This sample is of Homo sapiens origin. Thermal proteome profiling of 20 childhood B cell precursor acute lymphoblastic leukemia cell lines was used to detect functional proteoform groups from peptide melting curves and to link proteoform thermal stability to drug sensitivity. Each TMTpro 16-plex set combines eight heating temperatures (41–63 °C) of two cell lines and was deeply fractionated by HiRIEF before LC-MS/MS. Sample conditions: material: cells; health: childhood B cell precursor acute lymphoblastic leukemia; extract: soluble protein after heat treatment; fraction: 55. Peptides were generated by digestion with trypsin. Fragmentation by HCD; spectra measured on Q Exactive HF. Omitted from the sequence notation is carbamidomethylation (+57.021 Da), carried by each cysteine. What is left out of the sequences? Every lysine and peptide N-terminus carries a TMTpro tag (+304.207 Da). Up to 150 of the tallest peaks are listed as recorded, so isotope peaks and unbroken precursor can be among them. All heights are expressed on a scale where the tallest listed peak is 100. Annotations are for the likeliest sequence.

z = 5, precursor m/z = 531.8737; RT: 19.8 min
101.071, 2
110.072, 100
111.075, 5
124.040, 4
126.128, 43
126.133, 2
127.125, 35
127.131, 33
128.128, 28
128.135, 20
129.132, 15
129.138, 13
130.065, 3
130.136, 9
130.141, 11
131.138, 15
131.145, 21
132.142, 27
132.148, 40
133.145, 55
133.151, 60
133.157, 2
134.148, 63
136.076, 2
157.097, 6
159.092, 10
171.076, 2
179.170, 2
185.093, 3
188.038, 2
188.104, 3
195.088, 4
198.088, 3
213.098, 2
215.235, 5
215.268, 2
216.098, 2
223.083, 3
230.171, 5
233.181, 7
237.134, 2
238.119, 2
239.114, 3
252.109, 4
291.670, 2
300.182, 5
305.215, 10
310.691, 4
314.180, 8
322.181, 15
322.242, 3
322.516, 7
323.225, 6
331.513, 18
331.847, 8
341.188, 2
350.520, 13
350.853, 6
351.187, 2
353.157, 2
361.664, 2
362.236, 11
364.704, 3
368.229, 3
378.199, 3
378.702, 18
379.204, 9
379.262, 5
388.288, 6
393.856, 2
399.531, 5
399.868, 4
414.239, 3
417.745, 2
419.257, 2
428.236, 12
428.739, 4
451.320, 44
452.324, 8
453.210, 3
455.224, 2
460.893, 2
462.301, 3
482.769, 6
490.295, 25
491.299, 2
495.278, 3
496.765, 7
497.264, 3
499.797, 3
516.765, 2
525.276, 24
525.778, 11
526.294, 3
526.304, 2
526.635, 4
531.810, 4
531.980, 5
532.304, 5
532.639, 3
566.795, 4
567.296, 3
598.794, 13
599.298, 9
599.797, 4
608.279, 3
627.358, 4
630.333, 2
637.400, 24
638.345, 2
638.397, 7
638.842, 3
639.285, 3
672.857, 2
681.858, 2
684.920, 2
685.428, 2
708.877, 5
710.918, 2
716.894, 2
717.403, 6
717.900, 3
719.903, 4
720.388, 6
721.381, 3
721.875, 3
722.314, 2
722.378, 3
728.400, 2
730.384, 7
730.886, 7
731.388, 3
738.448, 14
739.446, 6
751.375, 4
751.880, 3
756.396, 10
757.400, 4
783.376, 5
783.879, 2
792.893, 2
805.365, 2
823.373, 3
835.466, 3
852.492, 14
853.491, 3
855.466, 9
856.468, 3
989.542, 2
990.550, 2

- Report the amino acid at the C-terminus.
  Lysine (K)

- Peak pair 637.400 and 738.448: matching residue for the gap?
  The gap amounts to 101.048; the matching residue is threonine (T) at residue mass 101.048.

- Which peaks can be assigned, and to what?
  immonium Q = 101.071, immonium H = 110.072, immonium H 13C = 111.075, reporter ion = 126.128, reporter ion = 126.133, reporter ion = 127.125, reporter ion = 127.131, reporter ion = 128.128, reporter ion = 128.135, reporter ion = 129.132, reporter ion = 129.138, reporter ion = 130.136, reporter ion = 130.141, reporter ion = 131.138, reporter ion = 131.145, reporter ion = 132.142, reporter ion = 132.148, reporter ion = 133.145, reporter ion = 133.151, reporter ion = 133.157, reporter ion = 134.148, int(PS-CO) = 157.097, immonium W = 159.092, int(PS) = 185.093, int(NT-CO) = 188.104, int(HG) = 195.088, int(NT-H2O) = 198.088, int(NT) = 216.098, int(VH) = 237.134, int(TH) = 239.114, int(HN) = 252.109, tag ion = 305.215, y2-NH3++ = 310.691, b3++ = 314.180, b6+++ = 331.513, b6+++ 13C = 331.847, b7+++ = 350.520, b7+++ 13C = 350.853, b7+++ 13C2 = 351.187, int(NTH) = 353.157, b1+ = 362.236, b4++ = 378.702, b4++ 13C = 379.204, b8+++ = 399.531, b8+++ 13C = 399.868, y4-H2O++ = 417.745, b5++ = 428.236, b5++ 13C = 428.739, y1+ = 451.320, y1+ 13C = 452.324, b10+++ = 460.893, a2+ = 462.301, b2+ = 490.295, b2+ 13C = 491.299, y5++ = 495.278, b6++ = 496.765, b6++ 13C = 497.264, b7-NH3++ = 516.765, b7++ = 525.276, b7++ 13C = 525.778, b8++ = 598.794, b8++ 13C = 599.298, b8++ 13C2 = 599.797, int(PSANTH) = 608.279, b3+ = 627.358, y2+ = 637.400, y8++ = 638.345, y8++ 13C = 638.842, y9-H2O++ = 672.857, y9++ = 681.858, y10-H2O++ = 721.381, a4+ = 728.400, y10++ = 730.384, y10++ 13C = 730.886, y10++ 13C2 = 731.388, y3+ = 738.448, y3+ 13C = 739.446, b4+ = 756.396, b4+ 13C = 757.400, b12++ = 783.376, b12++ 13C = 783.879, y4-NH3+ = 835.466, y4+ = 852.492, y4+ 13C = 853.491, b5+ = 855.466, b5+ 13C = 856.468, y5+ = 989.542, y5+ 13C = 990.550

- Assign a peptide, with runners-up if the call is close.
  GQHEVHGM(+15.99)PSANTHNTWK (prob. 99%)